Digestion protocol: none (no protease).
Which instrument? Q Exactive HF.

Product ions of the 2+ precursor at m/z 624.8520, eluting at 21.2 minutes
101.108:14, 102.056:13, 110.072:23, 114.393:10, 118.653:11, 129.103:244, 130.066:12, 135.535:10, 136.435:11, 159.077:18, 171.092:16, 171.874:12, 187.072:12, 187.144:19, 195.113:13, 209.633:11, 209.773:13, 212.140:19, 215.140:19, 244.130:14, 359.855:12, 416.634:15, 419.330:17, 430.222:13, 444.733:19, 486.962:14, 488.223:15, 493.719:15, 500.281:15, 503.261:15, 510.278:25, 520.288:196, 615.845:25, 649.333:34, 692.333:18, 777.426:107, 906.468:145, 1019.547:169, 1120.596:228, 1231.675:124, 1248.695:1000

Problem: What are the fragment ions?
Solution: {"a1": 101.11, "imm E": 102.06, "b2-H2O": 212.14, "y7-H2O++": 444.73, "y4-NH3": 503.26, "y8++": 510.28, "y4": 520.29, "parent-H2O++": 615.85, "y5": 649.33, "y6": 777.43, "y7": 906.47, "y8": 1019.55, "y9": 1120.60, "parent": 1248.70}

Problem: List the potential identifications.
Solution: KTLEKEPRTF
How sure: confident, 99%

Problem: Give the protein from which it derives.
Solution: Peroxiredoxin-like 2A (PRXL2A, Q9BRX8), residues 55 to 64.

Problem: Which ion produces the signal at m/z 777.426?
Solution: The peak at m/z 777.426 is y6: the last 6 residues (KEPRTF), charge 1+.